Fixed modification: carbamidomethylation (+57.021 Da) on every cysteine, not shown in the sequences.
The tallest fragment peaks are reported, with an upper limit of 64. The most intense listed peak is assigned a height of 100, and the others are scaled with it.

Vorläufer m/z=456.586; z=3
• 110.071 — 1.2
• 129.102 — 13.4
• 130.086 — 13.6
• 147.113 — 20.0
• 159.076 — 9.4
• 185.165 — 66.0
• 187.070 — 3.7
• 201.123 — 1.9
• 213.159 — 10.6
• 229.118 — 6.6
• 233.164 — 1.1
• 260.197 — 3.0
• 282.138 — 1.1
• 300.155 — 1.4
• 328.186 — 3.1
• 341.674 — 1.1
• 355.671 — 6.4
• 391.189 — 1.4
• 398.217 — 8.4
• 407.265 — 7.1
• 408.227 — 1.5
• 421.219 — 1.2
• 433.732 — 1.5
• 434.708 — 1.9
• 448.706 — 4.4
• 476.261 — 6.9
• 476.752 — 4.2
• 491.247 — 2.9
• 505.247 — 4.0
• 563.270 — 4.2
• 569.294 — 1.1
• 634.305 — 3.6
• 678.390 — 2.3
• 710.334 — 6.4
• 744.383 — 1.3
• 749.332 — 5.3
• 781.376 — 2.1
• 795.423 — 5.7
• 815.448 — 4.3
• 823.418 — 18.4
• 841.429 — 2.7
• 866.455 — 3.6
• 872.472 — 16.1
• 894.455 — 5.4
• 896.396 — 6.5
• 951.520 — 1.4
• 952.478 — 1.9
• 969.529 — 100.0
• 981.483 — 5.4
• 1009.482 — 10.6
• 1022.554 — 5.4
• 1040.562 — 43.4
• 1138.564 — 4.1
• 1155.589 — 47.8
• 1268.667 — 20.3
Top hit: VIDAPGHRDFIK
Chance of being right: 0.99
Modifications: none | Theoretical neutral mass: 1366.7357 Da | Bond coverage: 10 of 11 | Source protein: Elongation factor 1-alpha (TEF, Q09069) | Residues: 90-101 | Taxon: Sordaria macrospora | Measured neutral mass: 1366.736 Da | Termini: one end was not made by the enzyme | Stretches of unproven order: R8-D9
Assignments: y8 969.53; a2 185.17; y10 1155.59; y9 1040.56; y11 1268.67; y1 147.11; y7 872.47; y1-NH3 130.09; y1-H2O 129.10; b2 213.16; int DA-CO 159.08; y3 407.27; y8-H2O^2+ 476.26; int ID 229.12; int PGHRDF 710.33; y9-H2O 1022.55; y6 815.45; int PGHRD 563.27; y8-NH3^2+ 476.75; y10-NH3 1138.56; int DA 187.07; b3 328.19; y2 260.20; y5 678.39; int ID-CO 201.12; y6^2+ 408.23; int IDA 300.16; y8-H2O 951.52; imm(H) 110.07; y10-H2O^2+ 569.29

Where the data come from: Sample: Sordaria macrospora. Recorded for this sample: strain: R19027 (wild type); genotype: wild type; genome: PRJNA391581; material: mycelium; time: 7 days; medium: BMM liquid medium; method: trypsin digestion, pH 8. Enzyme used for proteolysis: trypsin.